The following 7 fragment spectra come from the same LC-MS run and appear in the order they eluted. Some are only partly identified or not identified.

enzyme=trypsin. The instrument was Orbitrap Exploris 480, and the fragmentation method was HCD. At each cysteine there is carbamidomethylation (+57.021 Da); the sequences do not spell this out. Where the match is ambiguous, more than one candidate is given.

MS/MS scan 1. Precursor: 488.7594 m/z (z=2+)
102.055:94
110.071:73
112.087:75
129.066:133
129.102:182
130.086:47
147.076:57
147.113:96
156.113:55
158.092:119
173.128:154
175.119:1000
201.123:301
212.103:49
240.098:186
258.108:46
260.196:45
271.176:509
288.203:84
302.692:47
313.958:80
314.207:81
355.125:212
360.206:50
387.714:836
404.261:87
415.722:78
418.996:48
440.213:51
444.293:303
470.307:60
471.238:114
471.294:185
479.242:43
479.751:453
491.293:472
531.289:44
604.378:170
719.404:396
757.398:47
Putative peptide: EQDISTKR
Assignment confidence: 90%
Labelled peaks:
y1	175.12
y3	404.26
y4	491.29
y5	604.38
y5++	302.69
y6	719.40
y6++	360.21
b2	258.11
y1-NH3	158.09
y7-NH3++	415.72
b2-H2O	240.10
b3-H2O	355.13
a1	102.06
p-H2O++	479.75
internal IS-CO	173.13
internal IS	201.12
R-NH3 immonium	112.09

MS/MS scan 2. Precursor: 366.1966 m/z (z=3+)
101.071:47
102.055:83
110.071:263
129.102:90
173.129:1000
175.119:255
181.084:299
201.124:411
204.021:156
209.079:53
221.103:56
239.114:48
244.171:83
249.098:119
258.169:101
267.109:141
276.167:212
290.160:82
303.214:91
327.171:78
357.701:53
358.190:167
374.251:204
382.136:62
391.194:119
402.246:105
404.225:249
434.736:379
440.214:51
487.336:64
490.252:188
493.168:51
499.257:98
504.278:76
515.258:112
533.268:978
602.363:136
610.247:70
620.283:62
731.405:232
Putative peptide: VEHEDIAKR
Assignment confidence: 99%
Labelled peaks:
y1	175.12
y2	303.21
y3	374.25
y4	487.34
y4++	244.17
y5	602.36
y6	731.41
y7++	434.74
y7+++	290.16
y8++	499.26
b5	610.25
y8-H2O++	490.25
a2	201.12
internal HED	382.14
E immonium	102.06
H immonium	110.07

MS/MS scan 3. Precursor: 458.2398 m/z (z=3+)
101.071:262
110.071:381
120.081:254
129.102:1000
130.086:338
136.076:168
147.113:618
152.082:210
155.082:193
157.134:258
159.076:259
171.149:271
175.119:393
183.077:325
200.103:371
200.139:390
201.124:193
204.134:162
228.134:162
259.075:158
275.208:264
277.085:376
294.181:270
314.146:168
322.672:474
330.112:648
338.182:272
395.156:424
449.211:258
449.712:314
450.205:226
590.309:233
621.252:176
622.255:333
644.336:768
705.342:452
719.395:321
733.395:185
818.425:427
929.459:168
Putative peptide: AQNLQLDAEDKK
Assignment confidence: 99%
Labelled peaks:
y1	147.11
y2	275.21
y5	590.31
y6	705.34
y7	818.43
b2	200.10
b3	314.15
y1-H2O	129.10
y1-NH3	130.09
y8-NH3	929.46
b2-NH3	183.08
Q immonium	101.07

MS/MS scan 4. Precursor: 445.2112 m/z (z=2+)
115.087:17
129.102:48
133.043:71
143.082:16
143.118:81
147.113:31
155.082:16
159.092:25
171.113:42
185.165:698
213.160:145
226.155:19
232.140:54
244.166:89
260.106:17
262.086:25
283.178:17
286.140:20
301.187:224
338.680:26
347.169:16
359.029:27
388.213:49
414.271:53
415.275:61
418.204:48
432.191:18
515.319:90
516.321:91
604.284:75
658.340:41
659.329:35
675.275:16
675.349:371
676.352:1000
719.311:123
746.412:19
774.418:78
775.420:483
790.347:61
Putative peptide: VADWADGR
Assignment confidence: 90%
Labelled peaks:
y2	232.14
y3	347.17
y4	418.20
y5	604.28
y6	719.31
y7	790.35
b2	171.11
b3	286.14
a2	143.12
W immonium	159.09
Looks chimeric with: IVCTIGPK, charge 2, m/z 444.25; its peaks: y1 147.11, b2 213.16, y2 244.17, y3 301.19, y4 414.27, y5 515.32, y6 675.35, y7 774.42

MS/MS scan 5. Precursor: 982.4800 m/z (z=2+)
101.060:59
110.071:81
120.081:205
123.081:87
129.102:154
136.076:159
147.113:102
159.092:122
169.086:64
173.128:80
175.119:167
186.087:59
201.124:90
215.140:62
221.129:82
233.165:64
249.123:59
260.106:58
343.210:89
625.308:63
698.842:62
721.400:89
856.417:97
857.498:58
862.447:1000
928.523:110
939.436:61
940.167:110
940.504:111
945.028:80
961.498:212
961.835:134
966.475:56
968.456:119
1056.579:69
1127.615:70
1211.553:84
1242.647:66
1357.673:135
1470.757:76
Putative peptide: VCSFLDDAQAQQAELIR
Assignment confidence: 99%
Labelled peaks:
y1	175.12
y8	928.52
y9	1056.58
y10	1127.62
y11	1242.65
y12	1357.67
y13	1470.76
b2	260.11
F immonium	120.08

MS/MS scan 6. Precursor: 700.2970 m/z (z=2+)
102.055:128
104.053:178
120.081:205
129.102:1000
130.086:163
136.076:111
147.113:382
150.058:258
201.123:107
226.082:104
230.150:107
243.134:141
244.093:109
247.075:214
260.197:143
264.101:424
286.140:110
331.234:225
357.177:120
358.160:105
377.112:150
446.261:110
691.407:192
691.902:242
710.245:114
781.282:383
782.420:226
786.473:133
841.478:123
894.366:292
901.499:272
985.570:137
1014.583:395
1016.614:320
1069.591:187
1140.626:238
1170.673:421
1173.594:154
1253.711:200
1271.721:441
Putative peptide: CSEFGEAIIENM
Assignment confidence: 99%
Labelled peaks:
y1	150.06
y2	264.10
b3	377.11
b6	710.25
b7	781.28
b8	894.37
y2-NH3	247.08
internal IEN	357.18
E immonium	102.06
M immonium	104.05
F immonium	120.08
Looks chimeric with: KTGVLDQVLDALK, charge 2, m/z 700.41; its peaks: y1 147.11, b2 230.15, y2 260.20, y3 331.23, y4 446.26, y7 786.47, b8 841.48, y8 901.50, y9 1014.58, b10 1069.59, b11 1140.63, y11 1170.67, b12 1253.71, y12 1271.72

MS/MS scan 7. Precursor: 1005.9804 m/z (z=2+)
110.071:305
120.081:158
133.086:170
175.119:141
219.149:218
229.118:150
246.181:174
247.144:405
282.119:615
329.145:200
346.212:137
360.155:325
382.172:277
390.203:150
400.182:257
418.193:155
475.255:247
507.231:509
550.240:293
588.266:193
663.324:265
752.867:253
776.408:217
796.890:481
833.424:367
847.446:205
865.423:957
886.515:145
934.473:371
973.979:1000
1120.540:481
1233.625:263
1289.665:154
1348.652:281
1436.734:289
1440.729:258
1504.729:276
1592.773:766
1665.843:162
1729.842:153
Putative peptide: SGHPGAPMGM[Oxidation]ADIAEVLWR
Assignment confidence: 35%
Runners-up: SGHPGAPM[Oxidation]GMADIAEVLWR [25%]
Labelled peaks for the first candidate:
y1	175.12
y7	886.52
y13	1504.73
y13++	752.87
y16	1729.84
y16++	865.42
b3	282.12
b6	507.23
y13-CH4SO	1440.73
y16-CH4SO	1665.84
y16-CH4SO++	833.42
p-CH4SO++	973.98
H immonium	110.07